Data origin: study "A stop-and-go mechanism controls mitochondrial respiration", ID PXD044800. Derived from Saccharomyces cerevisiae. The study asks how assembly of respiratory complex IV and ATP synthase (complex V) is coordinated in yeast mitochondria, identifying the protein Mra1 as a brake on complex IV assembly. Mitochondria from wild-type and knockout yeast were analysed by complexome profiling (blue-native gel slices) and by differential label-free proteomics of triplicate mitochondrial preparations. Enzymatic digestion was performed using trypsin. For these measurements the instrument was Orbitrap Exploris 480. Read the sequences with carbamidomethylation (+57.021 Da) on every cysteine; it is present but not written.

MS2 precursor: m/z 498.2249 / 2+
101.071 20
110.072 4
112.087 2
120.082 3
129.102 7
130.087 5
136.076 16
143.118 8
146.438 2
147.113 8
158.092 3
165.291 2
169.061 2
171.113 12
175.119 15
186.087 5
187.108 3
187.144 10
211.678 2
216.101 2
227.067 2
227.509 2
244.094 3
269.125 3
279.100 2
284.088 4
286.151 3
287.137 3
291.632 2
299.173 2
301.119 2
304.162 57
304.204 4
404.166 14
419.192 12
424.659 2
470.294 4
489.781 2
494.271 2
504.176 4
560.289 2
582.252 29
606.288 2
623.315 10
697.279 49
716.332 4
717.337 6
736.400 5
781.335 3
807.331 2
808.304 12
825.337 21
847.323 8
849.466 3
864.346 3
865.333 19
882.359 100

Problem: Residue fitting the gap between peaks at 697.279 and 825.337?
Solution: Gap: 128.058 | Match: glutamine (Q) | Residue mass: 128.059

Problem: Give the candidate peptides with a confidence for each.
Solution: LGQDYDER, probability 0.99

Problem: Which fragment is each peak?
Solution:
175.119 → y1
304.162 → y2
419.192 → y3
582.252 → y4
291.632 → y4^2
697.279 → y5
825.337 → y6
882.359 → y7
171.113 → b2
299.173 → b3
158.092 → y1-17
286.151 → y2-18
287.137 → y2-17
807.331 → y6-18
808.304 → y6-17
404.166 → y6-18^2
864.346 → y7-18
865.333 → y7-17
143.118 → a2
186.087 → internal GQ
244.094 → internal QD
279.100 → internal DY
101.071 → imm. Q
112.087 → imm. R-17
136.076 → imm. Y